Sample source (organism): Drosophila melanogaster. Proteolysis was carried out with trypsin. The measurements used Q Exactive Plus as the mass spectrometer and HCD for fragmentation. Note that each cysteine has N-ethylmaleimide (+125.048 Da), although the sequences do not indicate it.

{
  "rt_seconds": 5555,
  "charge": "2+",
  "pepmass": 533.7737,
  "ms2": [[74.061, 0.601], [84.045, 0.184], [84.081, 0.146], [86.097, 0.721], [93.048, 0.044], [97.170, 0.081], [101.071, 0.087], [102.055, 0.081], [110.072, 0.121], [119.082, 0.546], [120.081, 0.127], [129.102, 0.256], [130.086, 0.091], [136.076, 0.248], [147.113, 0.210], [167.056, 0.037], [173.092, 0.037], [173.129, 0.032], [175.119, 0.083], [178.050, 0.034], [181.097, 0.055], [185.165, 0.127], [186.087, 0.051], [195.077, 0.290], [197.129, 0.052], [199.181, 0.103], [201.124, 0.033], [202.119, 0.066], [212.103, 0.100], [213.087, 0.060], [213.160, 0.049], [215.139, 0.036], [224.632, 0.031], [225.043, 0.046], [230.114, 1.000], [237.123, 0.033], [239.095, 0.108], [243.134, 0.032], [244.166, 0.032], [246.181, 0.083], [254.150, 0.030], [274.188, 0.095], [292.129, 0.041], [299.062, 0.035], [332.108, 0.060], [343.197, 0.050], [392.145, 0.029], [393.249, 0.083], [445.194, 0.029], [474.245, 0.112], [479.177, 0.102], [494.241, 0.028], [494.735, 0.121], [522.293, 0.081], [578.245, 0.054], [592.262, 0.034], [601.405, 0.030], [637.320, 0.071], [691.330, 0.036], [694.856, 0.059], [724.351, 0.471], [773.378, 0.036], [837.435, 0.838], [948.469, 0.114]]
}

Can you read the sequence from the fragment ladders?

Precursor m/z 533.7737, charge 2+, neutral mass 1065.533 Da.

We read the y series from the C-terminus, starting from water plus a proton (19.018):
y1 147.113: +128.095 = K
y2 246.181: +99.068 = V
y3 393.249: +147.068 = F
y4 522.293: +129.044 = E
y5 637.320: +115.027 = D
y6 724.351: +87.031 = S
y7 837.435: +113.084 = L/I
Spacing between the final y ion and MH+: 229.11 = a gap, perhaps Q + T

b series, read from the N-terminus, starting from a proton (1.007):
b2 230.114: +229.107 = a gap, perhaps Q + T
b3 343.197: +113.083 = L/I

Putting the steps together: <gap 229.107>LSDEFVK. This is not a full sequence. Each L may be isoleucine.

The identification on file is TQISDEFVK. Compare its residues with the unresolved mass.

TQ weighs 229.106, for the gap of 229.107.
Total: 1065.534 Da calculated, 1065.533 Da from the precursor.

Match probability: 0.99
Fragment assignments:
- 74.06: a1
- 84.05: E-H2O immonium
- 84.08: K-NH3 immonium
- 86.10: L/I immonium
- 101.07: Q immonium
- 102.06: E immonium
- 120.08: F immonium
- 129.10: y1-H2O
- 130.09: y1-NH3
- 147.11: y1
- 173.13: int IS-CO
- 201.12: int IS
- 202.12: a2
- 212.10: b2-H2O
- 213.09: b2-NH3
- 230.11: b2
- 246.18: y2
- 332.11: int SDE
- 343.20: b3
- 392.15: int DEF
- 393.25: y3
- 445.19: int ISDE
- 474.25: y8-H2O^2
- 479.18: int SDEF
- 522.29: y4
- 637.32: y5
- 724.35: y6
- 837.44: y7
- 948.47: y8-NH3